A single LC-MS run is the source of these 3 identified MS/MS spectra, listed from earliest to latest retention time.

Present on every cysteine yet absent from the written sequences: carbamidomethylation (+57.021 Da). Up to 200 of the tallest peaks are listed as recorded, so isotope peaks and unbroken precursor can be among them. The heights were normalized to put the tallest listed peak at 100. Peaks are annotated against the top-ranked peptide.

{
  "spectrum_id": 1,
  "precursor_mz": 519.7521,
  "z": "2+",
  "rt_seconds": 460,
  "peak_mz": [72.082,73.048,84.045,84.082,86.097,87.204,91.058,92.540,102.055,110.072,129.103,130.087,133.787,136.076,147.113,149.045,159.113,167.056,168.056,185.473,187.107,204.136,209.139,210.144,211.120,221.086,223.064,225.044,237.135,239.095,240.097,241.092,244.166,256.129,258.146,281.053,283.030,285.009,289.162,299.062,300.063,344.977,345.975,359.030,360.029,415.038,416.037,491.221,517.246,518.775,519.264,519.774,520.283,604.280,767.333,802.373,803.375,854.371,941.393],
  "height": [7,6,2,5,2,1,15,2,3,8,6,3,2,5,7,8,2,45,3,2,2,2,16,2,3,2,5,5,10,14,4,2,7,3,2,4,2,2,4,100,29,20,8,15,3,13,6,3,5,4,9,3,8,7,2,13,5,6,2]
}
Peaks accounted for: a2 = 209.139, y7 = 802.373, b2 = 237.135, immonium H = 110.072, immonium V = 72.082, y7 13C = 803.375, y2 = 289.162, y4 = 491.221, a2 13C = 210.144
Best match: HVPVDSDNR (85%)
Theoretical neutral mass: 1037.4890 Da

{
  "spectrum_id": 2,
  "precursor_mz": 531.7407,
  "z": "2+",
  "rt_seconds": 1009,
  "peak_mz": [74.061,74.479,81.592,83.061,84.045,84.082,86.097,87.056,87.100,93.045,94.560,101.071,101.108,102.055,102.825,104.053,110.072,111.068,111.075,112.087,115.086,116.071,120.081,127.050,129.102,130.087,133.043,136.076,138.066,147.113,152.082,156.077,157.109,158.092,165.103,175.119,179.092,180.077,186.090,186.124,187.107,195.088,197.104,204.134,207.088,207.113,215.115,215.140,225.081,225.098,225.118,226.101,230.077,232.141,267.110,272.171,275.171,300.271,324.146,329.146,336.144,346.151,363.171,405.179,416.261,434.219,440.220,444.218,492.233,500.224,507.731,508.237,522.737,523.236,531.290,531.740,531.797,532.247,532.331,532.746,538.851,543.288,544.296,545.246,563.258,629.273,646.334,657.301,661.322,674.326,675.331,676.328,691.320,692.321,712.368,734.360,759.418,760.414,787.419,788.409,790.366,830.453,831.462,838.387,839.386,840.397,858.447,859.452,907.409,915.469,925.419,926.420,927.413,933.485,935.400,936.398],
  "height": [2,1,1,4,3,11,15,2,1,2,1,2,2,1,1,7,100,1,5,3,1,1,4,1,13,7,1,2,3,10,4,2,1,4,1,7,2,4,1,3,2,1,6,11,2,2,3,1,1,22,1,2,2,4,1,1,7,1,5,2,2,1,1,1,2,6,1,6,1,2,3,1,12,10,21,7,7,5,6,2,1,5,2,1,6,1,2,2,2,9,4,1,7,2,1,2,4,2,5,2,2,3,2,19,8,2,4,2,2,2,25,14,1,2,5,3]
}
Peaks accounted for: immonium H = 110.072, y8 = 925.419, b2 = 225.098, y7 = 838.387, y8 13C = 926.420, parent-H2O^2 = 522.737, parent-H2O^2 13C = 523.236, y7 13C = 839.386, y1 = 175.119, immonium M = 104.053, parent^2 = 531.740, y6 = 691.320, y4 = 434.219, a2 = 197.104, y5 = 563.258, immonium H 13C = 111.075, y2 = 232.141, immonium F = 120.081, y1-NH3 = 158.092, y2-NH3 = 215.115, immonium R-NH3 = 112.087, immonium E-H2O = 84.045, b2 13C = 226.101, immonium Q = 101.071, y6 13C = 692.321, y8-H2O = 907.409, b4 = 500.224, int(QEA) = 329.146, b2-H2O = 207.088, b5 = 629.273, immonium E = 102.055, y5-H2O = 545.246, int(FQE) = 405.179, y3-NH3 = 346.151, y1-H2O = 157.109
Best match: HSFQEAMGR (90%)
Theoretical neutral mass: 1061.4713 Da
Likely also present: RATDVMLAGK (2+, m/z 531.29): y1 = 147.113, y2 = 204.134, y3 = 275.171, b4 = 444.218, b5 = 543.288, b6 = 674.326, b8 = 858.447, b9 = 915.469

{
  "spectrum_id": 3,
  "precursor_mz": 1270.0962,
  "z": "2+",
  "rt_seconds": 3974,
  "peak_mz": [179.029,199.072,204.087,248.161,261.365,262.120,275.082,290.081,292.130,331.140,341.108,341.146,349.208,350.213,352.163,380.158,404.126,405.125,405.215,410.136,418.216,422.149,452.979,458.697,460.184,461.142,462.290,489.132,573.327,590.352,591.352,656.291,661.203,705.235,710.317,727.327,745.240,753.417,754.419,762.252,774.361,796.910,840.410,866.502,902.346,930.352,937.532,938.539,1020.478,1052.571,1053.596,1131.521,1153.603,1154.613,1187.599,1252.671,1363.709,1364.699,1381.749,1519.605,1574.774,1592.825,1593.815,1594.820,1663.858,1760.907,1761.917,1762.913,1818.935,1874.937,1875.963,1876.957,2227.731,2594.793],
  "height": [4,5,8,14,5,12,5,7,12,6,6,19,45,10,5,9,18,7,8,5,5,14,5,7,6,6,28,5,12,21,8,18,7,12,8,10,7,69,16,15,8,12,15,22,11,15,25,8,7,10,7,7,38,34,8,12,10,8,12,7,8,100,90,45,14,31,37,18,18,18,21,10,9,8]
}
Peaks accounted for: y14 = 1592.825, y14 13C = 1593.815, y6 = 753.417, y3 = 349.208, y14 13C2 = 1594.820, y10 = 1153.603, y16 13C = 1761.917, y10 13C = 1154.613, y16 = 1760.907, y4 = 462.290, y8 = 937.532, y7 = 866.502, y5 = 590.352, int(PDQ) = 341.146, y18 = 1874.937, y16 13C2 = 1762.913, int(NCE) = 404.126, int(PDQVTD) = 656.291, y6 13C = 754.419, b9-NH3 = 930.352, b7-NH3 = 762.252, b3 = 422.149, y15 = 1663.858, y2 = 248.161, y11 = 1252.671, b2 = 262.120, int(YQ) = 292.130, b6-NH3 = 705.235, y5-NH3 = 573.327, y14^2 = 796.910, y12-NH3 = 1363.709, y9 = 1052.571, y3 13C = 350.213, y8 13C = 938.539, y5 13C = 591.352, int(IYQ) = 405.215, int(CE) = 290.081, b3-NH3 = 405.125, int(CENG) = 461.142, int(NC) = 275.082
Best match: FNCENGGPAPDQVTDAIYQITTK (99%)
Theoretical neutral mass: 2538.1697 Da

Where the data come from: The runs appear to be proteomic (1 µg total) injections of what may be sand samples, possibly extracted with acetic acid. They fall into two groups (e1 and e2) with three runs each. Proteins were cut into peptides with trypsin. Ion dissociation was performed by HCD.